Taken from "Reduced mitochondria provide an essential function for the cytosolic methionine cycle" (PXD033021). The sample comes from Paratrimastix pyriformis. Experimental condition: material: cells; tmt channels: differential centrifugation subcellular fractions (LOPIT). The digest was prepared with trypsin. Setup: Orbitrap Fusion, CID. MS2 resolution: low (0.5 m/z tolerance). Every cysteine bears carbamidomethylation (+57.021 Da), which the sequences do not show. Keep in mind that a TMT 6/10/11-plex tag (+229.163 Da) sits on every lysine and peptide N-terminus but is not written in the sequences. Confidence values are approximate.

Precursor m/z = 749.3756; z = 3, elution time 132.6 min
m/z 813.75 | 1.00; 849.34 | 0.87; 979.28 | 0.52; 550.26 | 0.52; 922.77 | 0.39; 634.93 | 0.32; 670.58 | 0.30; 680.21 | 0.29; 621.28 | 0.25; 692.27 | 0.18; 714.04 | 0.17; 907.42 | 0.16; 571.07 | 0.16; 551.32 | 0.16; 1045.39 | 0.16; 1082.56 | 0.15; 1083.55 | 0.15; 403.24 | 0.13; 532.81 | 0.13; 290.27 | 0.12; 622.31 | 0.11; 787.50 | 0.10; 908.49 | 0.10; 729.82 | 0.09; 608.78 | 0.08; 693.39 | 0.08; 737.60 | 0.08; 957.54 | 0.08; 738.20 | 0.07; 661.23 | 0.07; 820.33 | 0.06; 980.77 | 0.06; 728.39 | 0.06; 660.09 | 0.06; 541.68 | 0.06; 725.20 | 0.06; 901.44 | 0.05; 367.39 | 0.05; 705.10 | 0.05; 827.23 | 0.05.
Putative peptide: TPEFQSYWASQAAFIDR 99%
Molecular formula: C101[13C]4H149N24[15N]O30; Calculated monoisotopic mass: 2245.1007 Da; Bonds covered: 9 of 16; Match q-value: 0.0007; Protein match: Acid phosphatase (PAPYR_5979, A0ABQ8UIP0); Position in protein: 158-174; Organism: Paratrimastix pyriformis; Precursor neutral mass: 2245.105 Da
What each peak is:
m/z 813.75 | 1.00 <b(12)^2+>; 849.34 | 0.87 <b(13)^2+>; 979.28 | 0.52 <b(15)^2+>; 550.26 | 0.52 <y(4)>; 922.77 | 0.39 <b(14)^2+>; 634.93 | 0.32 <b(8)^2+>; 670.58 | 0.30 <b(9)^2+>; 680.21 | 0.29 <unassigned>; 621.28 | 0.25 <y(5)>; 692.27 | 0.18 <y(6)>; 714.04 | 0.17 <b(10)^2+>; 907.42 | 0.16 <y(8)>; 571.07 | 0.16 <unassigned>; 551.32 | 0.16 <y(4) iso1>; 1045.39 | 0.16 <unassigned>; 1082.56 | 0.15 <b(7)>; 1083.55 | 0.15 <unassigned>; 403.24 | 0.13 <y(3)>; 532.81 | 0.13 <unassigned>; 290.27 | 0.12 <y(2)>; 622.31 | 0.11 <y(5) iso1>; 787.50 | 0.10 <unassigned>; 908.49 | 0.10 <y(8) iso1>; 729.82 | 0.09 <unassigned>; 608.78 | 0.08 <unassigned>; 693.39 | 0.08 <y(6) iso1>; 737.60 | 0.08 <unassigned>; 957.54 | 0.08 <unassigned>; 738.20 | 0.07 <unassigned>; 661.23 | 0.07 <b(9)-H2O^2+>; 820.33 | 0.06 <y(7)>; 980.77 | 0.06 <unassigned>; 728.39 | 0.06 <unassigned>; 660.09 | 0.06 <unassigned>; 541.68 | 0.06 <unassigned>; 725.20 | 0.06 <unassigned>; 901.44 | 0.05 <unassigned>; 367.39 | 0.05 <unassigned>; 705.10 | 0.05 <unassigned>; 827.23 | 0.05 <unassigned>.